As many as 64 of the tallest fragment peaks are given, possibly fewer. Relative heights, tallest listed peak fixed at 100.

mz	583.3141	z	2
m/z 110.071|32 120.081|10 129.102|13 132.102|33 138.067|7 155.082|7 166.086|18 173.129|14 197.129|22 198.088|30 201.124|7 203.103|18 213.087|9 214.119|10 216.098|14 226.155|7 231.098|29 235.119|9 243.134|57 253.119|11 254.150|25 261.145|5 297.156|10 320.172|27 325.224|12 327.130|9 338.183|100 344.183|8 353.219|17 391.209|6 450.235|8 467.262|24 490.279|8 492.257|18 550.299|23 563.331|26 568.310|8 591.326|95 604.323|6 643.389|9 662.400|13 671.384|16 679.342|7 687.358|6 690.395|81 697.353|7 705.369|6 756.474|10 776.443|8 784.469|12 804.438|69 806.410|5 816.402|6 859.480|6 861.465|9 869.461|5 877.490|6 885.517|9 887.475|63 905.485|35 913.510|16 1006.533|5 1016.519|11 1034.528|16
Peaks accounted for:
132.10	y1 +L
261.15	y2 +E
201.12	b2 +SL
338.18	b3 +H
492.26	b5 +PG
591.33	b6 +V
690.40	b7 +V
804.44	b8 +N
905.49	b9 +T
1034.53	b10 +E
243.13	y2-18
344.18	y3-18
320.17	b3-18
887.48	b9-18
1016.52	b10-18
173.13	a2
563.33	a6
662.40	a7
776.44	a8
877.49	a9
1006.53	a10
155.08	int(PG)
198.09	int(NT-18)
203.10	int(TE-28)
213.09	int(TE-18)
214.12	int(VN)
216.10	int(NT)
231.10	int(TE)
235.12	int(HP)
254.15	int(PGV)
353.22	int(PGVV)
391.21	int(HPGV)
467.26	int(PGVVN)
568.31	int(PGVVNT)
110.07	immonium H
Assignment: SLHPGVVNTEL (0.99)
PTMs: none | Formula: C51H84N14O17 | Error: -0.2 ppm | Matched intensity: 76% | Protein match: DeHydrogenases, Short chain (dhs-22, Q9XVS9) | Termini: one end was not made by the enzyme

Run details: Sampled organism(s): Caenorhabditis elegans. Conditions of this sample: strain: syp-4::ha(ie29); gfp::cosa-1(meIs8); genotype: HA-tagged SYP-4, GFP-tagged COSA-1; material: meiotic nuclei from germline; time: young adult (48 hours after L1); medium: peptone-enriched nematode growth medium with E. coli OP50; treatment: bait: anti-HA antibody (SYP-4::HA); extract: anti-HA immunoprecipitation, in-gel digestion. Protein digestion was performed with chymotrypsin.